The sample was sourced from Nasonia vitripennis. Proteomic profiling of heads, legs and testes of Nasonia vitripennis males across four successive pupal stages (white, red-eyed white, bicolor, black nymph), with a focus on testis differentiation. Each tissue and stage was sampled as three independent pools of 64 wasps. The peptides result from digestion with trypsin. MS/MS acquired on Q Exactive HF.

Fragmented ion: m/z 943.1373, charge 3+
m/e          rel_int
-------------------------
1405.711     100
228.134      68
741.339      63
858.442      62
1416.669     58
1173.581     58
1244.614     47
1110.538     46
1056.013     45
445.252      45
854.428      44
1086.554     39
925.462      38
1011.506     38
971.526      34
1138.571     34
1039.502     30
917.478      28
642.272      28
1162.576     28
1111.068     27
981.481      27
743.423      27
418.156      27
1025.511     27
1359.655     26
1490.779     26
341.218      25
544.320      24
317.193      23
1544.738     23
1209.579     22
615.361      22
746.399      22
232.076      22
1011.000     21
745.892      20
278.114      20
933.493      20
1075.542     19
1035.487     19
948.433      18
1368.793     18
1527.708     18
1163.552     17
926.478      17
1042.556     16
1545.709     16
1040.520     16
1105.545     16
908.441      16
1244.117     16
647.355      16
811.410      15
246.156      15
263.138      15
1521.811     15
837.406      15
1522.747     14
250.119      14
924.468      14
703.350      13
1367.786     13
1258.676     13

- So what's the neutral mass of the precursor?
  2826.390 Da, found by subtracting 1.00728 from the m/z and multiplying the difference by 3.

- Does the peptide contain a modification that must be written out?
  No, none.

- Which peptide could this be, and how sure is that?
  {"LNLYNVGGYENGKPVVEGYNPEVFR": 0.99}

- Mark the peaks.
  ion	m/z
y5	647.355
y7 +YN	924.468
y8 +G	981.481
y9 +E	1110.538
y10 +V	1209.579
y12 +PV	1405.711
y12²⁺	703.350
y16²⁺	917.478
y19²⁺ +GGY	1056.013
y20²⁺ +V	1105.545
y21²⁺ +N	1162.576
y22²⁺ +Y	1244.117
b2 +LN	228.134
b3 +L	341.218
y16-H2O²⁺	908.441
b19-NH3²⁺	1025.511
b23-H2O²⁺	1244.614
internal GGY	278.114

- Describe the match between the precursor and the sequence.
  The theoretical value, m/z 943.1398, yields a relative error of -2.7 ppm.

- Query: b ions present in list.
  b2 and b3.